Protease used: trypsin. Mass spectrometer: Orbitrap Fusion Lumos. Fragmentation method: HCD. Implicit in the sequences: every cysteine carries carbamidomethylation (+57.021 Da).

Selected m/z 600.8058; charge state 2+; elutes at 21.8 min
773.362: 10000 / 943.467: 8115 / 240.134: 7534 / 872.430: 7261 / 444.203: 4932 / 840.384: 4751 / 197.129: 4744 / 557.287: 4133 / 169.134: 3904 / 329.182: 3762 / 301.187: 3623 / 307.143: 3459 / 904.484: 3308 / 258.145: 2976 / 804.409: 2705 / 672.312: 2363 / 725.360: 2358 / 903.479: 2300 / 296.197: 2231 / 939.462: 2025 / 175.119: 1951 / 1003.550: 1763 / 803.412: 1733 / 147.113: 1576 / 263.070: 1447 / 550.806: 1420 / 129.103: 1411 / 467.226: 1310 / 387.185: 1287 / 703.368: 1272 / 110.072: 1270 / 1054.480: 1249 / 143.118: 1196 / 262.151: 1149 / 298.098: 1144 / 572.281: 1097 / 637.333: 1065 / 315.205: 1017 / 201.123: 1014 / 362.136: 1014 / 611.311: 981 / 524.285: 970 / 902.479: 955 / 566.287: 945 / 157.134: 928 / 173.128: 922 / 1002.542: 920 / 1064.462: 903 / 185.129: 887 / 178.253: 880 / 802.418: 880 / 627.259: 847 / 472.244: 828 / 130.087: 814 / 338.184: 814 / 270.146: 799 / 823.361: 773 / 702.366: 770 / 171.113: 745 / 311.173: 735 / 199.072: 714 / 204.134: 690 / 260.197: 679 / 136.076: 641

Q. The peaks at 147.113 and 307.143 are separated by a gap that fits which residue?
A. Observed difference: 160.030. Matching residue: cysteine (C) with carbamidomethylation. Residue mass: 160.031.

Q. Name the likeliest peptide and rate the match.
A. {"GSIAVTDIHCK": 0.99}

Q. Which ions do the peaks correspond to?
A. 147.113 [y1], 307.143 [y2], 444.203 [y3], 557.287 [y4], 672.312 [y5], 773.362 [y6], 387.185 [y6²⁺], 872.430 [y7], 943.467 [y8], 258.145 [b3], 329.182 [b4], 129.103 [y1-H2O], 130.087 [y1-NH3], 240.134 [b3-H2O], 311.173 [b4-H2O], 301.187 [a4], 143.118 [int. AV-CO], 157.134 [int. IA-CO], 171.113 [int. AV], 173.128 [int. SI-CO], 185.129 [int. IA], 201.123 [int. SI], 298.098 [int. HC], 467.226 [int. TDIH], 110.072 [imm(H)]
Likely interfering peptide: M(+15.99)DVDNSSVYR (2+), giving 175.119 [y1], 263.070 [b2], 338.184 [y2], 362.136 [b3], 524.285 [y4], 611.311 [y5], 725.360 [y6], 840.384 [y7], 1054.480 [y9]